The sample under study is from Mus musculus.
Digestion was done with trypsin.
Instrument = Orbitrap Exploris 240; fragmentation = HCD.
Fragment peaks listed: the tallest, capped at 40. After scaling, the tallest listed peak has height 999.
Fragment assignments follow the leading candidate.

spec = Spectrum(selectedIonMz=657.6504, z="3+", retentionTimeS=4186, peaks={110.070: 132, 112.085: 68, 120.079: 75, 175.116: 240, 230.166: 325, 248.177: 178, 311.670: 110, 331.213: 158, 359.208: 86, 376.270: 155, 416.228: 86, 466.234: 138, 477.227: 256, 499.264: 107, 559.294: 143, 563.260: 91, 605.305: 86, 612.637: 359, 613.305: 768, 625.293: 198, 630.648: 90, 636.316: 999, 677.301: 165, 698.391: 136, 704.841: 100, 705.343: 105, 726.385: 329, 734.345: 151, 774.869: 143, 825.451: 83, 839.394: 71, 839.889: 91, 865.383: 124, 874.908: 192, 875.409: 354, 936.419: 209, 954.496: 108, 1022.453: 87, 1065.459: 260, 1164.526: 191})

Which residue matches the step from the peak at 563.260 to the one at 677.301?
The gap is 114.041, which matches asparagine (N), residue mass 114.043.

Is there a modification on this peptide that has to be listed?
Yes - a TMT 6/10/11-plex tag on the N-terminus and oxidation on M3.

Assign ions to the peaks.
ion	m/z
y1 +R	175.116
y4 +FGS	466.234
y5++ +R	311.670
y8++ +AME	477.227
y12++	704.841
b1 +[TMT6plex]-E	359.208
b2 +G	416.228
b3 +M[Oxidation]	563.260
b4 +N	677.301
y5-NH3	605.305
y6-NH3	734.345
y7-NH3	865.383
y8-NH3	936.419
y9-NH3	1065.459
y10-NH3	1164.526
b3-CH4SO	499.264
b4-CH4SO	613.305
b5-CH4SO	726.385
b6-CH4SO	825.451
b7-CH4SO	954.496
a1	331.213
precursor-CH4SO+++	636.316
imm. R-NH3	112.085
imm. F	120.079
tag ion	230.166
y12++ M+1	705.343

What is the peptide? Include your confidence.
[TMT6plex]-EGM[Oxidation]NIVEAMERFGSR
Confidence: 99%

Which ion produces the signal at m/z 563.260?
Identity of m/z 563.260: b3 - the first 3 residues (EGM), charge 1+.

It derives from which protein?
Peptidyl-prolyl cis-trans isomerase A (Ppia, P17742), residues 134 to 148.

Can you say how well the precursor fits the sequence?
Expected m/z 657.6590; deviation -13.1 ppm.

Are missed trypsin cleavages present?
The peptide has 1, after R11.